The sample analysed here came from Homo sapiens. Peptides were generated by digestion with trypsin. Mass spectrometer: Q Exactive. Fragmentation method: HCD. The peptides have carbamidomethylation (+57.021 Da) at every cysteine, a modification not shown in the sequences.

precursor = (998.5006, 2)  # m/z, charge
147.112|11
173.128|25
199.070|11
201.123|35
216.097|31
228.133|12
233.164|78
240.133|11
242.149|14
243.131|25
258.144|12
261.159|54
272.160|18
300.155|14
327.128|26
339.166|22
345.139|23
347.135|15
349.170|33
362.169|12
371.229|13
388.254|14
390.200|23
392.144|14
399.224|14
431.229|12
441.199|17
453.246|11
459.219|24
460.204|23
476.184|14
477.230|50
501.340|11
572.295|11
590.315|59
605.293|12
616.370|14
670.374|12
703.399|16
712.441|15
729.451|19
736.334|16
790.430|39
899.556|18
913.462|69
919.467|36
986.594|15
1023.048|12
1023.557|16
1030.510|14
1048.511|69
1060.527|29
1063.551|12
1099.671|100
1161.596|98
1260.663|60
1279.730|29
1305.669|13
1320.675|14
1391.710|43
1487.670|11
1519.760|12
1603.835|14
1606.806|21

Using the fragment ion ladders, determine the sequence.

Precursor at m/z 998.5006 and 2+, hence neutral mass 1994.987 Da.

The y ions, taken from the C-terminus, build up from water plus a proton (19.018):
y1 147.112: +128.094 = K
y3 349.170: +202.058 = maybe A + M, or D + S; order not shown
y5 590.315: +241.145 = maybe L/I + Q; order not shown
y6 703.399: +113.084 = L/I
y7 790.430: +87.031 = S
y8 919.467: +129.037 = E
y9 1048.511: +129.044 = E
y10 1161.596: +113.085 = L/I
y11 1260.663: +99.067 = V
y12 1391.710: +131.047 = M
y14 1606.806: +215.096 = maybe N + T, or Q + S; order not shown
Taking the last y ion from MH+ leaves 389.19 = a stretch of undetermined residues

b series read N-terminus first; origin at a proton (1.007):
b2 261.159: +260.152 = maybe F + L/I; order not shown
b3 390.200: +129.041 = E
b4 477.230: +87.030 = S
b5 605.293: +128.063 = Q
b6 736.334: +131.041 = M
b(n) 1519.760: +783.426 = a stretch of undetermined residues

From b 1519.760, y 590.315 and the neutral mass: 113.07 = L/I
From b 1519.760, y 349.170 and the neutral mass: 128.07 = Q

That gives [260.152]ESQMVLEESLLQ[202.058]K; these steps do not settle the rest. I and L are not distinguished.

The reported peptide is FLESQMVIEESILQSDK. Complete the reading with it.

260.152 Da is FL, whose residues add up to 260.152.
202.058 Da is SD, whose residues add up to 202.059.
Calculated mass 1994.987 Da; observed 1994.987 Da.

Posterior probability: 99%
Ions assigned: 147.112 [y1]; 349.170 [y3]; 590.315 [y5]; 703.399 [y6]; 790.430 [y7]; 919.467 [y8]; 1048.511 [y9]; 1161.596 [y10]; 1260.663 [y11]; 1391.710 [y12]; 1606.806 [y14]; 261.159 [b2]; 390.200 [b3]; 477.230 [b4]; 605.293 [b5]; 736.334 [b6]; 1519.760 [b13]; 460.204 [y4-NH3]; 572.295 [y5-H2O]; 1030.510 [y9-H2O]; 459.219 [b4-H2O]; 233.164 [a2]; 173.128 [int SI-CO]; 201.123 [int SI]; 216.097 [int SQ]; 242.149 [int LQ]; 243.131 [int LE]; 327.128 [int ESQ-H2O]; 345.139 [int ESQ]; 347.135 [int SQM]